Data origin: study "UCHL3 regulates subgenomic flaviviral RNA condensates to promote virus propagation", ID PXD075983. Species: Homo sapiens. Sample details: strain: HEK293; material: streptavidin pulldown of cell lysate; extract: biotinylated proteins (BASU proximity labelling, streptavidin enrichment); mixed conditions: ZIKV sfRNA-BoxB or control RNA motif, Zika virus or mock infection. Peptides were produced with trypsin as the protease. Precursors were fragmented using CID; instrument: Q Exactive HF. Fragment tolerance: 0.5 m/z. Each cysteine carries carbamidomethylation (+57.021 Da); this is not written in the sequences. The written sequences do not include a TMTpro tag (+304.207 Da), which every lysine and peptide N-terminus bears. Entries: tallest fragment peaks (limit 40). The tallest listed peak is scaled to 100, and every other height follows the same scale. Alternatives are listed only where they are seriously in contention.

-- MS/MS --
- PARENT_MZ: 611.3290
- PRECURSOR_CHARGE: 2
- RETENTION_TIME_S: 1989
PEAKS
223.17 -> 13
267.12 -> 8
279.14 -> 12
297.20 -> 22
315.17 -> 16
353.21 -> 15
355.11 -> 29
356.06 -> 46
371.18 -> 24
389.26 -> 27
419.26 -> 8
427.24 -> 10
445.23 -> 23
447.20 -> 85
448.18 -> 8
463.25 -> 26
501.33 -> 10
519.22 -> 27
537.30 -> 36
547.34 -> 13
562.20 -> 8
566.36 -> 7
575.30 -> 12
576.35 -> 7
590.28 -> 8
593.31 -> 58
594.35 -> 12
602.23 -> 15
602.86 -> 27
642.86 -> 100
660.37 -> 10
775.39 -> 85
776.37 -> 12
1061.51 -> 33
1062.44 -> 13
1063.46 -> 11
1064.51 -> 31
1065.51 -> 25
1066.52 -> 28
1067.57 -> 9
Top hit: NQLDTNGR
Assignment confidence: probable, 95%
Other contenders: -
Mods: only the fixed ones; Calculated mass: 1220.6434 Da; Precursor error: +0.0 ppm; Bonds covered: 4 of 7; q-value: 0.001; From protein: Pericentriolar material 1 protein (PCM1, Q15154); Taxon: Homo sapiens; Order not shown by the fragments: T5-R8
Fragment ions: 447.20 (y4) | 775.39 (b4) | 519.22 (a2) | 602.23 (p-H2O^2) | 547.34 (b2) | 776.37 (b4 iso1) | 660.37 (b3) | 448.18 (y4 iso1) | 419.26 (b1) | 562.20 (y5)